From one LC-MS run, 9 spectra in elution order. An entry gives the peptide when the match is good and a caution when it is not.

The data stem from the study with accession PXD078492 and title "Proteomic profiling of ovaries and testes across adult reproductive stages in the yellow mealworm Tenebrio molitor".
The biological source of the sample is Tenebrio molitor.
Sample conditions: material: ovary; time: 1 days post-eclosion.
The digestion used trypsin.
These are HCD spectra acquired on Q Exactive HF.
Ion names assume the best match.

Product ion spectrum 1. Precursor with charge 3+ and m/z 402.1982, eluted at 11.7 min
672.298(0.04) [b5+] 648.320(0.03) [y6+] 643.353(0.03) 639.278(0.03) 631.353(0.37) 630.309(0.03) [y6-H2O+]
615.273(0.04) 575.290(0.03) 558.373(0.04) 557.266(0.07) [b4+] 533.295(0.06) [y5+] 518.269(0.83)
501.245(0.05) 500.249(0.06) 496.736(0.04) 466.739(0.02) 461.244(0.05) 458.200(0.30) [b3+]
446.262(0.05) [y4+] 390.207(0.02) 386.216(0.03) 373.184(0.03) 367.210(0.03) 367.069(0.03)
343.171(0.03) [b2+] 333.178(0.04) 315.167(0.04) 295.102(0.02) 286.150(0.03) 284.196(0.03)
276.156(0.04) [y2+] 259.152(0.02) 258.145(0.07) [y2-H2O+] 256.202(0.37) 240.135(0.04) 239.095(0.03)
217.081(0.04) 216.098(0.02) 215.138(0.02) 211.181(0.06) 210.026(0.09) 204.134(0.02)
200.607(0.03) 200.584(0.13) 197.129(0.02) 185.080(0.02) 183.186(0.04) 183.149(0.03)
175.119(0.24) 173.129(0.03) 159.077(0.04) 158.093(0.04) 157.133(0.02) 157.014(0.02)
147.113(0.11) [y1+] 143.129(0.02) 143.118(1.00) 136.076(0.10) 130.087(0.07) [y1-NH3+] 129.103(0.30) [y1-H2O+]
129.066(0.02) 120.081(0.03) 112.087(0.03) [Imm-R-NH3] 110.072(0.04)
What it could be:
- (+57.02)-REDVDSGLEK | 0.45
- RE(+57.02)DVDSGLEK | 0.15
- RED(+57.02)VDSGLEK | 0.10
Localization is not certain.

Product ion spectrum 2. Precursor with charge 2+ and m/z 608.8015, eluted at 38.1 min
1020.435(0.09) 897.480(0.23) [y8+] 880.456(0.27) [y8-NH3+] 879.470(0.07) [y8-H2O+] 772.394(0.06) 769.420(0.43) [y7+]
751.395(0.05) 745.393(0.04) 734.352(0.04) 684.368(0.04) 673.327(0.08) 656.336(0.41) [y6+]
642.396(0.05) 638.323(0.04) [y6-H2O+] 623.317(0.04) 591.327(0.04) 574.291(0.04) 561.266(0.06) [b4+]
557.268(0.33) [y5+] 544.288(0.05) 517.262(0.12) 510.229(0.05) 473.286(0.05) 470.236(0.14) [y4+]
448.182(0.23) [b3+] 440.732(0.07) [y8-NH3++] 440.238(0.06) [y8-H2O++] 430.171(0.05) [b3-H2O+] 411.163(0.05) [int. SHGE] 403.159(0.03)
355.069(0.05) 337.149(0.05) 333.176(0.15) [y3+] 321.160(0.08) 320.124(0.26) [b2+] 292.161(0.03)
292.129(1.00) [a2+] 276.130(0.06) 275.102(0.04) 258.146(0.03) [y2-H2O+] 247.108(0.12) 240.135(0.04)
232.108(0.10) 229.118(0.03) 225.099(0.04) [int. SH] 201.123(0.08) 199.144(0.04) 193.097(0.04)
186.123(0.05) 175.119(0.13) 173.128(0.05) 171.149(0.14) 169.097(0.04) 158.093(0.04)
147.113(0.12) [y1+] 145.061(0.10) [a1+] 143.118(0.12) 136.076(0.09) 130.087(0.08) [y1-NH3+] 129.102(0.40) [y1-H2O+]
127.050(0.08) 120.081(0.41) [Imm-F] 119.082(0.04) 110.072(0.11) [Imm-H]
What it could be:
- (+57.02)-DFQIVSHGEK | 0.35
- D(+57.02)FQIVSHGEK | 0.30
Localization is not certain.

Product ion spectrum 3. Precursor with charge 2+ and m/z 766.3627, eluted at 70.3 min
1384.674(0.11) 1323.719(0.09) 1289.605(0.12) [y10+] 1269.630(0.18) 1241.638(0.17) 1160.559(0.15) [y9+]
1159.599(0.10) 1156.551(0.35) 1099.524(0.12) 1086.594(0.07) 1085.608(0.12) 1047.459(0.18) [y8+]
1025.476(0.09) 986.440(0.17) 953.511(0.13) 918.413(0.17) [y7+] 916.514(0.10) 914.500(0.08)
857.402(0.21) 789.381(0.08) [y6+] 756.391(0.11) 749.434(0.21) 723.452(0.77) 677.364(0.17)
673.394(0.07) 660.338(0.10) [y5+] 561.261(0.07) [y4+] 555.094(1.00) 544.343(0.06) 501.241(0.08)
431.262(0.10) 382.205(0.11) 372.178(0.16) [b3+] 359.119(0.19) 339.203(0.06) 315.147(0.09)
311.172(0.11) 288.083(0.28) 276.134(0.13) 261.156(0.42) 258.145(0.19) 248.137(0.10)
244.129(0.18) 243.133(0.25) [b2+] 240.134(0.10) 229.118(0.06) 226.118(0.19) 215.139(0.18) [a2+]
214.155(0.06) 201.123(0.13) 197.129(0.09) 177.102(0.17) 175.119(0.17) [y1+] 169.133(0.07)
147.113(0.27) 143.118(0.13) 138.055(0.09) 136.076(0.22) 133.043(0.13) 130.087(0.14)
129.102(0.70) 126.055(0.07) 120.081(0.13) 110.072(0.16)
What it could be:
- IEELEEEVEAE(+57.02)R | 0.20
- IEELEEEVE(+57.02)AER | 0.20
Localization is not certain.

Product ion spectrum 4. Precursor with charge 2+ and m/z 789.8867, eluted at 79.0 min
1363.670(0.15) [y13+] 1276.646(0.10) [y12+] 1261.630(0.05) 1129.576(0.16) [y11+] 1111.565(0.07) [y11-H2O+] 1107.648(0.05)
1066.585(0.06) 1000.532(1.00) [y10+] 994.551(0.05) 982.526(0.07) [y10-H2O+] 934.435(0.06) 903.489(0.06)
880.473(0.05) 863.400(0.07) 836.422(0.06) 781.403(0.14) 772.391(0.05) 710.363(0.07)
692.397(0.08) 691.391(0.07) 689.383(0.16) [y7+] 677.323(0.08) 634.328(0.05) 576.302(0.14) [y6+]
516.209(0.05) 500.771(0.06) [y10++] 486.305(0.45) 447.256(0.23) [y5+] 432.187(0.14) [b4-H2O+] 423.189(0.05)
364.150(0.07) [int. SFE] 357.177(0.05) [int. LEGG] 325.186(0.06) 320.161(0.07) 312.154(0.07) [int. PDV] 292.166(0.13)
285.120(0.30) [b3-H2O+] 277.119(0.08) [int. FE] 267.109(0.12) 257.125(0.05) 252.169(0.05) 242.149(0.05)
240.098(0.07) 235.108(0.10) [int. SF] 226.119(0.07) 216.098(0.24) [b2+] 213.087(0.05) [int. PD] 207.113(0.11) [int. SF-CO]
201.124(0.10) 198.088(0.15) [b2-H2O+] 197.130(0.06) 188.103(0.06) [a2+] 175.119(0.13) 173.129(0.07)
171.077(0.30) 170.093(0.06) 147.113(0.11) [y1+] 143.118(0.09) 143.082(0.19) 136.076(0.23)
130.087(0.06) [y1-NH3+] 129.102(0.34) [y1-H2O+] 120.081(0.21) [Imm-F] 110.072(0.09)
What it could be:
- (+57.02)-GTSFEPDVLEGGSVK | 0.65

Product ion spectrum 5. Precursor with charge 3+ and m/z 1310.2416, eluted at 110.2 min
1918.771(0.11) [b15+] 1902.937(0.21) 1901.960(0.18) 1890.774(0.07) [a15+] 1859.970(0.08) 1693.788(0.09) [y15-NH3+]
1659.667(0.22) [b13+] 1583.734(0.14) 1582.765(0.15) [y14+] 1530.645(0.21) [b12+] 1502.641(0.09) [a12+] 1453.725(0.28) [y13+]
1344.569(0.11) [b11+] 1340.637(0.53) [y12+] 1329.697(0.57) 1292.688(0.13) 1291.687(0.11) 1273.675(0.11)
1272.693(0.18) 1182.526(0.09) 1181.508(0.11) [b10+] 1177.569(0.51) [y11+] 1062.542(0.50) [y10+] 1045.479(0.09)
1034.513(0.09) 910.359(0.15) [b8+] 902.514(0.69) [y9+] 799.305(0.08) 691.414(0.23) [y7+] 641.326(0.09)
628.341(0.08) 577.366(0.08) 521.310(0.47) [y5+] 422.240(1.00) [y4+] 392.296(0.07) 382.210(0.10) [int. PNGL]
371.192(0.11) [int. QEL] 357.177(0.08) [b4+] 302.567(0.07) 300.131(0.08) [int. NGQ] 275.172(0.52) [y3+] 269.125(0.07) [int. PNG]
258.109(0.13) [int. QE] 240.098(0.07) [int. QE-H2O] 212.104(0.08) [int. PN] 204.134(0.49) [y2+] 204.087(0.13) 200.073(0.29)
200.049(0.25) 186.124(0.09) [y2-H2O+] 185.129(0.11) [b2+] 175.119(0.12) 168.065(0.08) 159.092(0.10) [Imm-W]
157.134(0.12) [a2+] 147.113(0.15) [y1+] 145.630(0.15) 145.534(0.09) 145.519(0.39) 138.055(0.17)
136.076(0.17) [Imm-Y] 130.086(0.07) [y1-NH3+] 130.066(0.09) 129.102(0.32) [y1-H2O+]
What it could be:
- LAGDETYC(+57.02)DRYWEC(+57.02)VNGQQELYDC(+57.02)PNGLVFAGK with an M+1 precursor | 0.95
- LAGDETYC(+57.02)DRYWEC(+57.02)VN(+0.98)GQQELYDC(+57.02)PNGLVFAGK | 0.05
The 1 Da shift has two readings: isotope or deamidation.
PTMs: carbamidomethylation on C8, carbamidomethylation on C14 and carbamidomethylation on C24; From protein: Chitin-binding type-2 domain-containing protein (GEV33_009851, A0A8J6HF20)

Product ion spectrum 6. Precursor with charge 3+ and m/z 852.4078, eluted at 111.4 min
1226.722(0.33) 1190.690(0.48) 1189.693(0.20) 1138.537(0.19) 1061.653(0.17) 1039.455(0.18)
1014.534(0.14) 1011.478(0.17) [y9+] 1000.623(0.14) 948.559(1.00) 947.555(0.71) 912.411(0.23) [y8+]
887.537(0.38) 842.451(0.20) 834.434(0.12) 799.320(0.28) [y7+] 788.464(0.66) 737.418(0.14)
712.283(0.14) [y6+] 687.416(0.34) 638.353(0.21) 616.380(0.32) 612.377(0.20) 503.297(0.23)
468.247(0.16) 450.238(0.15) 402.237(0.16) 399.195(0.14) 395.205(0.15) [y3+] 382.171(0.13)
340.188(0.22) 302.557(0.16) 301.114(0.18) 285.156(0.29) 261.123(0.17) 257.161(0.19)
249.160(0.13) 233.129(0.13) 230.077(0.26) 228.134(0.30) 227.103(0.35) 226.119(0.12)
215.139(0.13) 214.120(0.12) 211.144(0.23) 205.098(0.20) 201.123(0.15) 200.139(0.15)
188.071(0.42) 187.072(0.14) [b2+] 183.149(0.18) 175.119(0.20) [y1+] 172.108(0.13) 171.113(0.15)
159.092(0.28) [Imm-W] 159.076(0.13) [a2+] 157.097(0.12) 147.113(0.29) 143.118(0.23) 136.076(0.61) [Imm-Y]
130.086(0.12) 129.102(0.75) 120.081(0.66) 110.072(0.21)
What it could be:
- DADETVAWIAEKDVVLSSDDYGR with an M+1 precursor | 0.75

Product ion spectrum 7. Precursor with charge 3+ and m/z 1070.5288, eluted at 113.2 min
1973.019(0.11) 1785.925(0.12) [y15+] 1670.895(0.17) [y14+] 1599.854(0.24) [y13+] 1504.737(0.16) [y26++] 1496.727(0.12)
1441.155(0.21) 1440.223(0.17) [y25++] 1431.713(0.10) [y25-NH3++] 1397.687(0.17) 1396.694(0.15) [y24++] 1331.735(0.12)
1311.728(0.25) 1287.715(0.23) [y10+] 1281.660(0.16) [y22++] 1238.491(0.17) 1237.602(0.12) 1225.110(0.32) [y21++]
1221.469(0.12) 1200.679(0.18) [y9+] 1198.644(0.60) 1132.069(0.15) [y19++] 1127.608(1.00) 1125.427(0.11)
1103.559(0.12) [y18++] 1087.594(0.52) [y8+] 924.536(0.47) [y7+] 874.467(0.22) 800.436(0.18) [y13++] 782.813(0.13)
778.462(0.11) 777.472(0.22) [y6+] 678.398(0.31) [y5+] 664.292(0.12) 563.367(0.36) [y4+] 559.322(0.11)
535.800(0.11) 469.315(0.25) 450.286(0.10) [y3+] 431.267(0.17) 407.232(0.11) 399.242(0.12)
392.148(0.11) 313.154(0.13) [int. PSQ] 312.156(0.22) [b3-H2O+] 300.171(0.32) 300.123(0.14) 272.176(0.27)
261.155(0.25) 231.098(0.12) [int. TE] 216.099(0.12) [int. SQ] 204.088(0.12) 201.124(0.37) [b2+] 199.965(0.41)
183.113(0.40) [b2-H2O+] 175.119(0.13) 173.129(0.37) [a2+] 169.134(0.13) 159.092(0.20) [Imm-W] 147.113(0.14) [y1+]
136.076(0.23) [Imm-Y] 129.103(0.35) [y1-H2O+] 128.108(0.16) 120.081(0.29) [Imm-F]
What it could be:
- VTESTELGEGPHWDAPSQSLYFVDIFRK with an M+1 precursor | 0.99
PTMs: none; From protein: Regucalcin (GEV33_010963, A0A8J6HCQ4)

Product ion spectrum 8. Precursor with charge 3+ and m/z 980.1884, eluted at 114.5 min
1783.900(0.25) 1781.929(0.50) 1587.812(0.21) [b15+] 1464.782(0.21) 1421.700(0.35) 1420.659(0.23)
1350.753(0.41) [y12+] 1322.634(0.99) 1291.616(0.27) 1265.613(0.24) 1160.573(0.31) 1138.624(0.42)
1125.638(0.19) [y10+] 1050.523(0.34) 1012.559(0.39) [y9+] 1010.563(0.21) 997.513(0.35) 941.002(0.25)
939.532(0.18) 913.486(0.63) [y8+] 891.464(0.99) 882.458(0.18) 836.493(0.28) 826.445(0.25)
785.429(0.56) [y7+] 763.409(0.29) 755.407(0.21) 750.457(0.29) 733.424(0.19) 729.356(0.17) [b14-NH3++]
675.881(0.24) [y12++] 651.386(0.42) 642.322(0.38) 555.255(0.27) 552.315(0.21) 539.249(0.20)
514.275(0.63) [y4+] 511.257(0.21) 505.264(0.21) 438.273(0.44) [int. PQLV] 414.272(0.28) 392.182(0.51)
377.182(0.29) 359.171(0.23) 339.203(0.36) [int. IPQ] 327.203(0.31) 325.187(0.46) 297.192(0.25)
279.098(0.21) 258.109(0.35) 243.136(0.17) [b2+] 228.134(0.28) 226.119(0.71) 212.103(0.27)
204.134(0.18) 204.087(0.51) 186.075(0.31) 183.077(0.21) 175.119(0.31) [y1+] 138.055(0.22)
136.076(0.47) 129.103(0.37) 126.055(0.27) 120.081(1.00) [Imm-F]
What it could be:
- IENGLSALGFDKNDIPQLVQGTLPQNR with an M+1 precursor | 0.90
PTMs: none; From protein: Probable hydroxyacid-oxoacid transhydrogenase, mitochondrial (GEV33_005195, A0A8J6LF28)

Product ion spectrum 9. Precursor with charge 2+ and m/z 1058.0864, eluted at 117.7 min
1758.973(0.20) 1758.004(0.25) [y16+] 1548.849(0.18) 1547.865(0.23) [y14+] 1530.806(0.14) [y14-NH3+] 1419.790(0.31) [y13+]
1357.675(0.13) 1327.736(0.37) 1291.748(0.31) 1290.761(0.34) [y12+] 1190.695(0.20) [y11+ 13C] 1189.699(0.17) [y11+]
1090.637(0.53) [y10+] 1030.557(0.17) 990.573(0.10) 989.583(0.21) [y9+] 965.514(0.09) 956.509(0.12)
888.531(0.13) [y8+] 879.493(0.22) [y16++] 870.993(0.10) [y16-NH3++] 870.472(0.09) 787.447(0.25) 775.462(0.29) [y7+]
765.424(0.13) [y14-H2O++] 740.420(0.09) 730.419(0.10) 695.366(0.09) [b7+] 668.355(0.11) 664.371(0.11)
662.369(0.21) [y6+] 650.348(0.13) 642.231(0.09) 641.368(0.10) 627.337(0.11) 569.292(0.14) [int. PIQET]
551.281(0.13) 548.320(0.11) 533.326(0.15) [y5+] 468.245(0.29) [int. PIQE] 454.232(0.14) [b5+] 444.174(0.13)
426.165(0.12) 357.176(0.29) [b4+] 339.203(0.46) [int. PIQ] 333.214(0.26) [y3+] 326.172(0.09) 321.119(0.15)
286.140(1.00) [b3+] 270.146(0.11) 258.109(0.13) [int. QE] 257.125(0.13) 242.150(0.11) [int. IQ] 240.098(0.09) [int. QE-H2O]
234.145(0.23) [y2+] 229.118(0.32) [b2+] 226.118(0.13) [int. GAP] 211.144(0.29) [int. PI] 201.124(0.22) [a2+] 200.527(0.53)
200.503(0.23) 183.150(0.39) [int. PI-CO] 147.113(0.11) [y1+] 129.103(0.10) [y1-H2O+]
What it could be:
- DLGAPIQETVTTIIESIVSK with an M+1 precursor | 0.99
PTMs: none; From protein: Protein takeout (GEV33_002717, A0A8J6LP58)